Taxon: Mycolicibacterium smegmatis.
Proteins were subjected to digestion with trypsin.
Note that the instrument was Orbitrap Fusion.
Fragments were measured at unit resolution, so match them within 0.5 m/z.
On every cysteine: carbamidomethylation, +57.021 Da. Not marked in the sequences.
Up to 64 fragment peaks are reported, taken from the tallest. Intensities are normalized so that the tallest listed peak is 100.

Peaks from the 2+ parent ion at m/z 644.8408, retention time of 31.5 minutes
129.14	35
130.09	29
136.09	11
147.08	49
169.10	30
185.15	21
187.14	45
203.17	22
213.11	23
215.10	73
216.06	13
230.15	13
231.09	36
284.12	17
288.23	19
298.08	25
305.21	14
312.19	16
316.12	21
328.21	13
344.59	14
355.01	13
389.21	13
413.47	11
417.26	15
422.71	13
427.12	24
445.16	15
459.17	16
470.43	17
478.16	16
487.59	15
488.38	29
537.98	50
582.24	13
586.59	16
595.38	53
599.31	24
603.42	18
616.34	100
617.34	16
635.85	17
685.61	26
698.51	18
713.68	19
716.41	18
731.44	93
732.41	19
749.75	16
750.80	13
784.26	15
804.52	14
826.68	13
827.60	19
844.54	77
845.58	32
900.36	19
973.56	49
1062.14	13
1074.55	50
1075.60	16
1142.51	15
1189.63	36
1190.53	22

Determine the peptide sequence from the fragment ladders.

Precursor neutral mass is 1287.667 Da (m/z 644.8408, charge state 2+).

Stepping through the y ions from the C-terminus, beginning from water plus a proton (19.018):
y1 147.08: +128.06 = K/Q
y3 389.21: +242.13 = a gap consistent with E + L/I, or K/Q + N
y5 616.34: +227.13 = a gap consistent with A + R, or K/Q + V, or L/I + N
y6 731.44: +115.10 = D
y7 844.54: +113.10 = L/I
y8 973.56: +129.02 = E
y9 1074.55: +100.99 = T
y10 1189.63: +115.08 = D
Delta (MH+ - last y): 99.04 = V

b ladder (N-terminus first), start = proton (1.007):
b2 215.10: +214.09 = a gap consistent with D + V, or L/I + T
b3 316.12: +101.02 = T
b4 445.16: +129.04 = E
b ion 900.36: +455.20 = an open gap
b ion 1142.51: +242.15 = a gap consistent with E + L/I, or K/Q + N
From the final b ion to the full peptide (MH+, water subtracted): 128.15 = K/Q

These singly charged ions give only part of the sequence: VDTELD[227.13][242.15](K/Q). Read L as L or I.

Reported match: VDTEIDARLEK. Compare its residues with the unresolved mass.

The gap of 227.13 is AR, calculated 227.138.
The gap of 242.15 is LE, calculated 242.127.
The peptide's calculated mass is 1287.667 Da.

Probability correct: 0.99
Identified fragments: 147.08 (y1), 389.21 (y3), 616.34 (y5), 731.44 (y6), 844.54 (y7), 422.71 (y7++), 973.56 (y8), 1074.55 (y9), 537.98 (y9++), 1189.63 (y10), 595.38 (y10++), 215.10 (b2), 316.12 (b3), 445.16 (b4), 900.36 (b8), 1142.51 (b10), 129.14 (y1-H2O), 298.08 (b3-H2O), 427.12 (b4-H2O), 187.14 (a2), 288.23 (a3), 417.26 (a4), 635.85 (prec-H2O++), 617.34 (y5 isotope), 732.41 (y6 isotope), 845.58 (y7 isotope), 1075.60 (y9 isotope), 1190.53 (y10 isotope)